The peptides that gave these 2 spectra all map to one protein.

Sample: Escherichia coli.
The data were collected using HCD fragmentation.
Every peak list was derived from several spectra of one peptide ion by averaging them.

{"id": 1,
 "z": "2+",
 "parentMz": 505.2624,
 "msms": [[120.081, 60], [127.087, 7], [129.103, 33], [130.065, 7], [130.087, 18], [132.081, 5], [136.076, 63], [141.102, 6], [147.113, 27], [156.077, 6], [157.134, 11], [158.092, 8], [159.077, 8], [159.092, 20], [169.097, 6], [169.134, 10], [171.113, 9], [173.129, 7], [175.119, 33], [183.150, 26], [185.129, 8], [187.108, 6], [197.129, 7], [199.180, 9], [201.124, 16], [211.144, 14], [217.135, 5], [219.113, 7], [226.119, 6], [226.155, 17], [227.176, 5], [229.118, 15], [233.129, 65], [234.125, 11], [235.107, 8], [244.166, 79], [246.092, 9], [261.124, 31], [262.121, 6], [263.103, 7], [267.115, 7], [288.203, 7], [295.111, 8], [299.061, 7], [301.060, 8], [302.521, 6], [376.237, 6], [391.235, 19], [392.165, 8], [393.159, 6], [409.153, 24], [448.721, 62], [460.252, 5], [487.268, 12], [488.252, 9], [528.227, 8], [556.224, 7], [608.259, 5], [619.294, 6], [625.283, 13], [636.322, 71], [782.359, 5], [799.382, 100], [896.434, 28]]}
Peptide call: LPYMNFPK - secure
Peak assignments: 147.113 y1+, 244.166 y2+, 391.235 y3+, 636.322 y5+, 799.382 y6+, 896.434 y7+, 448.721 y7++, 211.144 b2+, 619.294 b5+, 129.103 y1-H2O+, 130.087 y1-NH3+, 226.155 y2-H2O+, 487.268 y4-H2O+, 488.252 y4-NH3+, 782.359 y6-NH3+, 183.150 a2+, 233.129 int. PY-CO, 234.125 int. NF-CO, 246.092 int. MN, 261.124 int. PY, 262.121 int. NF, 267.115 int. YM-CO, 295.111 int. YM, 392.165 int. PYM, 393.159 int. MNF, 409.153 int. YMN, 556.224 int. YMNF, 120.081 Imm-F, 136.076 Imm-Y

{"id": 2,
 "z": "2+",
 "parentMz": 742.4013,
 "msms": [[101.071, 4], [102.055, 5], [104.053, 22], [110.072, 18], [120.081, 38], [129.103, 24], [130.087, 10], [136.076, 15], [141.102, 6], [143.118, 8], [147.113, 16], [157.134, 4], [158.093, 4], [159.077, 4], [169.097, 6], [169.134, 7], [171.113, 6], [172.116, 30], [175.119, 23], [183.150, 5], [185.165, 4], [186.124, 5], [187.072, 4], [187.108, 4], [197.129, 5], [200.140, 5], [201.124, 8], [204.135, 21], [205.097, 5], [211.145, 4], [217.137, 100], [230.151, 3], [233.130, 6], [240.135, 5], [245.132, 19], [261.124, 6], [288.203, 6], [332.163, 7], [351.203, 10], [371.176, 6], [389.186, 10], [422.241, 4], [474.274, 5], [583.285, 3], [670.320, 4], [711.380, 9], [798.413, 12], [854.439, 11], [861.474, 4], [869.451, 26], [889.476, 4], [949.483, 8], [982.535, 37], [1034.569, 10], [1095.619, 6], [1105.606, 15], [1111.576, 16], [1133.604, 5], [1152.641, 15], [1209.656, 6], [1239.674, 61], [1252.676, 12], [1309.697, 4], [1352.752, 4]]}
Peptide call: MISGILASPGIAFGK with a sodium ion in place of a proton (+21.982 Da) (unlocalised) - secure
Peak assignments: 169.097 y1+, 711.380 y7+, 798.413 y8+, 869.451 y9+, 982.535 y10+, 1095.619 y11+, 1152.641 y12+, 1239.674 y13+, 1352.752 y14+, 245.132 b2+, 332.163 b3+, 389.186 b4+, 371.176 b4-H2O+, 217.137 a2+, 143.118 int. GI-CO, 159.077 int. AS, 171.113 int. GI, 201.124 int. IS, 205.097 int. FG, 104.053 Imm-M, 120.081 Imm-F

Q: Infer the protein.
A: Phosphoenolpyruvate-protein phosphotransferase (ptsI, P08839).

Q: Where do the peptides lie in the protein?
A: MISGILASPGIAFGK (1-15), LPYMNFPK (342-349).

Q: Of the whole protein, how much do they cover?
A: 4% (23 of 575 residues).